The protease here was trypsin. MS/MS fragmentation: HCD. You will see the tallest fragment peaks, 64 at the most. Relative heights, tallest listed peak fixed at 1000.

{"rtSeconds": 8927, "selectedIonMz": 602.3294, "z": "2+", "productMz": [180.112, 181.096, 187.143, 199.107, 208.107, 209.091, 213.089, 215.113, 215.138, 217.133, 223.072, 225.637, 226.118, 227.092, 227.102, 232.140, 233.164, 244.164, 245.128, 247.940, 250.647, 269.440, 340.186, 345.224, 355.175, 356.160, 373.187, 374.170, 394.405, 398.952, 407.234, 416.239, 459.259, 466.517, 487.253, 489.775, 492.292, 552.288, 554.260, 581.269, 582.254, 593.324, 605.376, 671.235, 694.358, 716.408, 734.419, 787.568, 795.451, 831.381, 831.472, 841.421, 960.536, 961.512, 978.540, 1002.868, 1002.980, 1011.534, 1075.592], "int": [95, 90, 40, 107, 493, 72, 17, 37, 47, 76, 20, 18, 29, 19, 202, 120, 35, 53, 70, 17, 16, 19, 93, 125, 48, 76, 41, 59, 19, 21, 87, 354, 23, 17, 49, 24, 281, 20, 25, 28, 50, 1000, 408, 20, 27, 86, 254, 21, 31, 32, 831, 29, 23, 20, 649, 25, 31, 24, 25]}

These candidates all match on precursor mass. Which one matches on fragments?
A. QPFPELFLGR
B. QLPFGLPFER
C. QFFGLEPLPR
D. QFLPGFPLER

It is A, QPFPELFLGR.

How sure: firm
Peak assignments: precursor-H2O(2+) = 593.324; y7 = 831.472; y8 = 978.540; b2-H2O = 208.107; y5 = 605.376; y7(2+) = 416.239; y4 = 492.292; y6 = 734.419; int. PE = 227.102; y3 = 345.224; y2 = 232.140; int. PE-CO = 199.107; int. PEL = 340.186; y7-H2O(2+) = 407.234; y6-H2O = 716.408; b3-NH3 = 356.160; int. PF-CO = 217.133; b2-NH3 = 209.091; int. PF = 245.128; int. FPE = 374.170; b5-NH3 = 582.254; int. FPEL = 487.253; b3-H2O = 355.175; b3 = 373.187; y2-NH3 = 215.113; b2 = 226.118; b7-H2O = 841.421; b5-H2O = 581.269; b6-H2O = 694.358; y9 = 1075.592; b9-H2O = 1011.534; y8(2+) = 489.775; y8-H2O = 960.536; y8-NH3 = 961.512